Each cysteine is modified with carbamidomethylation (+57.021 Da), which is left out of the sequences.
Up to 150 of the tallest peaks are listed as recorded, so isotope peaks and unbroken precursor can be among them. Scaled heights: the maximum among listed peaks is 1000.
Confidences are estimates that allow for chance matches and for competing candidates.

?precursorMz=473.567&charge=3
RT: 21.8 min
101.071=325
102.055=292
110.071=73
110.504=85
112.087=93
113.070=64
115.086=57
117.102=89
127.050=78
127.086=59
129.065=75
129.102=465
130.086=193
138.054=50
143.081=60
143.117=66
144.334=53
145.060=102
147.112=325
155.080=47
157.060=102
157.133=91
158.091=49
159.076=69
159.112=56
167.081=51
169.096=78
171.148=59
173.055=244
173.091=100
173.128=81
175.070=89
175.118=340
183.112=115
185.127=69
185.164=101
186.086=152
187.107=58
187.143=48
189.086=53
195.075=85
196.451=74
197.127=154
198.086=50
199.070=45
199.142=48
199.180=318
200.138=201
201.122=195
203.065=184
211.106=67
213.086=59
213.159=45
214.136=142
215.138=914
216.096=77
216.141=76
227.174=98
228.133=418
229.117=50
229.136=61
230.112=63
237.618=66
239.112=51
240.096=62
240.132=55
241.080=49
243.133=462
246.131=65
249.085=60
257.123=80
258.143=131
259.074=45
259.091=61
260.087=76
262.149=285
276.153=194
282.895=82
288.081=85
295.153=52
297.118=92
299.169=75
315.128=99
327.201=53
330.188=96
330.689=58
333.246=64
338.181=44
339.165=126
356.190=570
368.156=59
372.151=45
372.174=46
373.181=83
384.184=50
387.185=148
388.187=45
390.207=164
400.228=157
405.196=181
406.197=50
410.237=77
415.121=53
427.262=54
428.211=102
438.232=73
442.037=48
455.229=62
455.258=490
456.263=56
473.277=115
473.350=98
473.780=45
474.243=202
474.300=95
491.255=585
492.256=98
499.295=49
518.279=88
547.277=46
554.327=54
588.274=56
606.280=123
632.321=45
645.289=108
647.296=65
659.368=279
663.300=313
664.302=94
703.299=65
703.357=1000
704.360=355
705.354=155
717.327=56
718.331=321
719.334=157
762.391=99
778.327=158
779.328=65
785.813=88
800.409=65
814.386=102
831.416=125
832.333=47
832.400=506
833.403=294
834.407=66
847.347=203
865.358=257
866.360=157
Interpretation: VQQVVSDGDTQSR (prob. 99%)
Modified residues: none
Share of listed intensity explained: 30%
Cleavages seen: 11 of 12
Protein match: RRM domain-containing protein (LOC115591047, A0A671TNQ9)
Species: Sparus aurata
Neutral mass: 1417.679 Da
Order taken from the database: V1-Q2
Matched peaks:
101.071 imm(Q)
112.087 imm(R-NH3)
158.091 y1-NH3
175.118 y1
200.138 a2
211.106 b2-NH3
228.133 b2
229.136 b2+i
237.618 y4-NH3^2
246.131 y4^2
260.087 internal-SDG
262.149 y2
288.081 internal-DGD
327.201 internal-QVV
338.181 b3-H2O
339.165 b3-NH3
356.190 b3
373.181 y3-NH3
390.207 y3
427.262 a4
438.232 b4-NH3
455.258 b4
456.263 b4+i
491.255 y4
492.256 y4+i
554.327 b5
588.274 y5-H2O
606.280 y5
645.289 y6-H2O
663.300 y6
664.302 y6+i
778.327 y7
779.328 y7+i
847.347 y8-H2O
865.358 y8
866.360 y8+i

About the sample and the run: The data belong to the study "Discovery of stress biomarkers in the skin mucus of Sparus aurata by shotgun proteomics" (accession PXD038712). The material is from Sparus aurata. Recorded for this sample: material: skin mucus; treatment: hypoxia. The digestion used trypsin. Mass spectrometer used: Q Exactive.